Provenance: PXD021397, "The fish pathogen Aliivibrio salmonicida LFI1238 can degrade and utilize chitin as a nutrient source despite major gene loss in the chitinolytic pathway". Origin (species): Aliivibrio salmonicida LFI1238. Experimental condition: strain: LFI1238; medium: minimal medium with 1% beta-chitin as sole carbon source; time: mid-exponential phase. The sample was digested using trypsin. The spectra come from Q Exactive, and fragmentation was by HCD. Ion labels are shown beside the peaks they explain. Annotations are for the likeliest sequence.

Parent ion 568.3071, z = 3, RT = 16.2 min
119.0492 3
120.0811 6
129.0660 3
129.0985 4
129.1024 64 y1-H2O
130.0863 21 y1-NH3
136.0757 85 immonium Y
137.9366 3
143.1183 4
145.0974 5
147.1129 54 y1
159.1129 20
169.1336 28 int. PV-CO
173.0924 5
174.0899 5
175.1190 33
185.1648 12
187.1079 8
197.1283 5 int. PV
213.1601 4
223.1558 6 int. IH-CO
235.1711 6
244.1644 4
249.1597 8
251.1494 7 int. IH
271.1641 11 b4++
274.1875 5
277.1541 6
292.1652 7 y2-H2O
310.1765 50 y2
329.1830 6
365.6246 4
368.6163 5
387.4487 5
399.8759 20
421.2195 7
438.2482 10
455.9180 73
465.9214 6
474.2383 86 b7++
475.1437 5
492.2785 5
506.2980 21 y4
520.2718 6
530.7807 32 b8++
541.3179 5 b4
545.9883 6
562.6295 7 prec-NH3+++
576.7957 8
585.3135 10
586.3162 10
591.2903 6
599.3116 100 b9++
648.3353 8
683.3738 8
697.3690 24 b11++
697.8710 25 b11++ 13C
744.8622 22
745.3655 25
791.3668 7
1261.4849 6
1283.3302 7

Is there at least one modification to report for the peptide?
No, none to report.

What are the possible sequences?
RLRDQYDIHPVYK, secure